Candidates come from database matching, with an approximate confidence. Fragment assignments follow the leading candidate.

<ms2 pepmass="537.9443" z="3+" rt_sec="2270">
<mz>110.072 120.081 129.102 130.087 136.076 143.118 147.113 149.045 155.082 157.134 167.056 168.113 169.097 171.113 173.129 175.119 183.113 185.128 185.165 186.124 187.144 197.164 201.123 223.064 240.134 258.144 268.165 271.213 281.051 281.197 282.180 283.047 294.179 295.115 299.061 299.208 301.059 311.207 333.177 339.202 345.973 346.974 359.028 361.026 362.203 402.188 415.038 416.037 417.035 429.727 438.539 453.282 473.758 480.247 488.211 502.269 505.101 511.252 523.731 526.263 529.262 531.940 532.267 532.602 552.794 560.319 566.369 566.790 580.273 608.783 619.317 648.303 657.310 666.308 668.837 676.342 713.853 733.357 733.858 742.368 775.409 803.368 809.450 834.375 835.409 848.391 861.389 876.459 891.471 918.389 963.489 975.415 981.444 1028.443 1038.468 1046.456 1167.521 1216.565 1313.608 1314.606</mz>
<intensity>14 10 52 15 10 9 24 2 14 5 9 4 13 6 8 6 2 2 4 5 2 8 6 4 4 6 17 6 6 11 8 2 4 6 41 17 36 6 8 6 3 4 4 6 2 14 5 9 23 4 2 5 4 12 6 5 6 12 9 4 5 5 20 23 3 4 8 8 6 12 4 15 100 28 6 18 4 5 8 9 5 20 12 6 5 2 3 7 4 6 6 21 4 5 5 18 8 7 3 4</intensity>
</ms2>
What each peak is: y1+ +K at 147.11; y3+ +GE at 333.18; y4+ +F at 480.25; y6+ +GE at 666.31; y7+ +H at 803.37; y7++ at 402.19; y8+ +D at 918.39; y9+ +G at 975.42; y9++ at 488.21; y10+ +A at 1046.46; y10++ at 523.73; y11++ +L at 580.27; y12+ +G at 1216.57; y12++ at 608.78; y13+ +P at 1313.61; y13++ at 657.31; y13+++ at 438.54; y14++ +L at 713.85; y15++ +G at 742.37; b2+ +KG at 186.12; b3+ +L at 299.21; b5+ +PG at 453.28; b6+ +L at 566.37; b9+ +AGD at 809.45; b10++ +H at 473.76; b11++ +G at 502.27; b12++ +E at 566.79; b14++ +FG at 668.84; b15++ +E at 733.36; y1-H2O+ at 129.10; y1-NH3+ at 130.09; y2-H2O+ at 258.14; y6-H2O+ at 648.30; y10-H2O+ at 1028.44; b2-H2O+ at 168.11; b2-NH3+ at 169.10; b3-H2O+ at 281.20; b3-NH3+ at 282.18; b8-NH3++ at 339.20; a3+ at 271.21; p-H2O+++ at 531.94; p-NH3+++ at 532.27; internal GL-CO at 143.12; internal PG at 155.08; internal LA-CO at 157.13; internal GL at 171.11; internal LA at 185.13; internal GLP at 268.17; internal PGLAGD at 511.25; H immonium at 110.07; F immonium at 120.08; p-NH3+++ isotope at 532.60; b15++ isotope at 733.86; y13+ isotope at 1314.61
Leading candidate: KGLPGLAGDHGEFGEK 99%
Calculated mass: 1610.8053 Da | Bonds covered: 15 of 15 | Protein match: Complement C1q subcomponent subunit B (C1QB, P02746) | Protein positions: 62-77 | Precursor neutral mass: 1610.811 Da

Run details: Organism: Homo sapiens. Fragmentation: HCD.